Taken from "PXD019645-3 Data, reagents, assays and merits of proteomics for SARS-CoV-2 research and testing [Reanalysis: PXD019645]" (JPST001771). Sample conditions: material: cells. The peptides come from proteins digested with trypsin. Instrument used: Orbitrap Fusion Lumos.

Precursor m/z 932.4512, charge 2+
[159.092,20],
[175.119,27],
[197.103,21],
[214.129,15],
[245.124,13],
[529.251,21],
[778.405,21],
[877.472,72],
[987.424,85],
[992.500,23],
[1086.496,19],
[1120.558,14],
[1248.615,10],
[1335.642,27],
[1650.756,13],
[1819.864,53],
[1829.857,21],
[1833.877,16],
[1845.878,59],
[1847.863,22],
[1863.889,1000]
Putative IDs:
- GRWESQQDVSQTTVSR (prob. 99%)
Modifications: none
Elemental formula: C76H122N26O29
Calculated mass: 1862.8871 Da
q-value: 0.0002
Observed mass: 1862.888 Da
Annotation: 159.092 [imm. W] | 175.119 [y1+] | 197.103 [b2-NH3+] | 214.129 [b2+] | 245.124 [y2-NH3+] | 529.251 [b4+] | 778.405 [y7+] | 877.472 [y8+] | 987.424 [b8+] | 992.500 [y9+] | 1086.496 [b9+] | 1120.558 [y10+] | 1248.615 [y11+] | 1335.642 [y12+] | 1650.756 [y14+] | 1863.889 [prec+]